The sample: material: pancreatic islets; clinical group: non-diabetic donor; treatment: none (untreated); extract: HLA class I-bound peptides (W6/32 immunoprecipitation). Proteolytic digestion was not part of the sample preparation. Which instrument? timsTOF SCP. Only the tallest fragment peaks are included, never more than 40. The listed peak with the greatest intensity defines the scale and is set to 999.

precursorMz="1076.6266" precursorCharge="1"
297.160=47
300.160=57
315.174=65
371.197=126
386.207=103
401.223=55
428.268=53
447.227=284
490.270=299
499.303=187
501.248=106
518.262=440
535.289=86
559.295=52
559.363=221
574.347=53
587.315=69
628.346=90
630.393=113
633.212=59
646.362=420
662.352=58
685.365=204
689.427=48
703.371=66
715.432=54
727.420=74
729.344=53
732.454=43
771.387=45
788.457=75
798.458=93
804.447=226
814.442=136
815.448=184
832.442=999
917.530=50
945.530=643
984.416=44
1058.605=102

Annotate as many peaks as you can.
300.160: int(LAD)
315.174: int(DAK)
371.197: int(LADA)
386.207: int(ADAK)
428.268: int(KWI)
447.227: b4
490.270: a5
499.303: int(AKWI)
501.248: int(DAKW)
518.262: b5
559.363: y4
628.346: b6-H2O
630.393: y5
646.362: b6
727.420: y6-H2O
798.458: y7-H2O
804.447: a7
814.442: b7-H2O
832.442: b7
917.530: a8
945.530: b8
1058.605: parent-H2O

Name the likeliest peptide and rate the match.
FLADAKWIL, probability 0.99

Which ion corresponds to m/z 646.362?
The m/z 646.362 peak is b6, meaning the first 6 residues (FLADAK), charge 1+.

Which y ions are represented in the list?
y4 and y5.

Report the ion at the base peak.
That peak, m/z 832.442, is b7: the first 7 residues (FLADAKW), charge 1+.

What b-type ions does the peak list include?
b4, b5, b6, b7 and b8.